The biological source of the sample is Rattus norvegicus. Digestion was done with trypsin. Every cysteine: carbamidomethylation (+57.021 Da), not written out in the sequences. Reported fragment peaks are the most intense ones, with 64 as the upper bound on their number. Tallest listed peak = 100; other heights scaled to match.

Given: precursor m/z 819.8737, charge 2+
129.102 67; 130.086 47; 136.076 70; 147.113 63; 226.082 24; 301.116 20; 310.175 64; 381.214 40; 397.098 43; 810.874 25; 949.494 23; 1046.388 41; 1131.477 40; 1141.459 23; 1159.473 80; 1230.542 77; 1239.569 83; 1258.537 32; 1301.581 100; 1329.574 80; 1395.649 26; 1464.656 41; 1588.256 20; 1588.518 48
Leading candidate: ENGVCTEFSLVAYK with a sodium ion in place of a proton (+21.982 Da) (unlocalised) (confidence 0.90)
Labelled peaks: 1301.58 = a12, 1239.57 = y10, 1329.57 = b12, 1159.47 = b10, 1230.54 = a11, 136.08 = imm. Y, 129.10 = y1-H2O, 310.18 = y2, 147.11 = y1, 130.09 = y1-NH3, 1046.39 = b9, 381.21 = y3, 1131.48 = a10, 1258.54 = b11, 1395.65 = y12, 810.87 = parent-H2O++, 226.08 = b2-H2O, 1141.46 = b10-H2O, 301.12 = b3